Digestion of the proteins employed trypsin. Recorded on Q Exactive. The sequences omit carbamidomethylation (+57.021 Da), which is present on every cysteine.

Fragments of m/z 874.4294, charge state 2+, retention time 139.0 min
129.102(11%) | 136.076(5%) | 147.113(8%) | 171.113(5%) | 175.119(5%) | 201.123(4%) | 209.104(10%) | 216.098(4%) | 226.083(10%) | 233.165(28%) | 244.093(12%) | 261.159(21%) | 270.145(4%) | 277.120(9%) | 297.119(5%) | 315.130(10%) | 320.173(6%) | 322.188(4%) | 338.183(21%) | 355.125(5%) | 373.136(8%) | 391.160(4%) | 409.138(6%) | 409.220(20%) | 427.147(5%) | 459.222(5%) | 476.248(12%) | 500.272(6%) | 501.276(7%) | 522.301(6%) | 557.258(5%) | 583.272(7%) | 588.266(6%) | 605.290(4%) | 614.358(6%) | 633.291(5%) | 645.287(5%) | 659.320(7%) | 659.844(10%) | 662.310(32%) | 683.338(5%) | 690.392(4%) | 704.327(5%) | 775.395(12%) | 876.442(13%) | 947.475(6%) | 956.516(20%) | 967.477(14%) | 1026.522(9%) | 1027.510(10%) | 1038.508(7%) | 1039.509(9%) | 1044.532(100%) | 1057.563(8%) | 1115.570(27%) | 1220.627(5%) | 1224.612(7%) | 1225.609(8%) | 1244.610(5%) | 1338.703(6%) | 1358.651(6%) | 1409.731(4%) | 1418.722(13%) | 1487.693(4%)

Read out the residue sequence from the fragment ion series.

Taking the precursor at m/z 874.4294 with its charge of 2+, we get a neutral mass of 1746.844 Da.

The y ions, taken from the C-terminus, build up from water plus a proton (19.018):
y1 147.113: +128.095 = K
y(n) 476.248: +329.135 = a gap (residues unknown)
y(n) 605.290: +129.042 = E
y(n) 662.310: +57.020 = G
y(n) 775.395: +113.085 = L/I
y(n) 876.442: +101.047 = T
y(n) 947.475: +71.033 = A
y(n) 1044.532: +97.057 = P
y(n) 1115.570: +71.038 = A
y(n) 1244.610: +129.040 = E
y(n) 1358.651: +114.041 = N
Remainder from the last y ion to MH+: 389.20 = a gap (residues unknown)

For the b series, read from the N-terminus and start from a proton (1.007):
b2 261.159: +260.152 = a gap, perhaps F + L/I
b(n) 633.291: +372.132 = a gap (residues unknown)
b(n) 704.327: +71.036 = A
b(n) 1487.693: +783.366 = a gap (residues unknown)
Last b ion to MH+ minus water: 242.15 = a gap, perhaps K + N

Between the cleavages of b 261.159 and y 1358.651, by the precursor mass: 129.05 = E
Between the cleavages of b 1487.693 and y 476.248, by the precursor mass: 215.08 = a gap, perhaps N + T, or Q + S
Between the cleavages of b 1487.693 and y 147.113, by the precursor mass: 114.05 = N

That gives <260.152>ENEAPATLGE<215.08>NK; these steps do not settle the rest. L is written for L/I.

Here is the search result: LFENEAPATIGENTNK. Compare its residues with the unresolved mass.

LF weighs 260.152, for the gap of 260.152.
NT weighs 215.091, for the gap of 215.08.
Total: 1746.842 Da calculated, 1746.844 Da from the precursor.

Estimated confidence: secure, 99%
Fragment matches:
129.102,y1-18
147.113,y1
171.113,internal-IG
216.098,internal-NT
226.083,internal-EN-18
233.165,a2
244.093,internal-EN
261.159,b2
270.145,internal-PAT
277.120,internal-FE
297.119,internal-NEA-18
315.130,internal-NEA
355.125,internal-ENE-18
373.136,internal-ENE
391.160,internal-FEN
459.222,y4-17
476.248,y4
588.266,y5-17
605.290,y5
633.291,b5
645.287,y6-17
662.310,y6
704.327,b6
775.395,y7
876.442,y8
947.475,y9
1026.522,y10-18
1027.510,y10-17
1044.532,y10
1115.570,y11
1244.610,y12
1358.651,y13
1487.693,b14
Another precursor seems to contribute: SIHALSVAPSTVGDYTK/2 at m/z 873.46, with b2 201.123, b3 338.183, b4 409.220, b5 522.301, y5 583.272, y9 967.477, y10 1038.508, y12 1224.612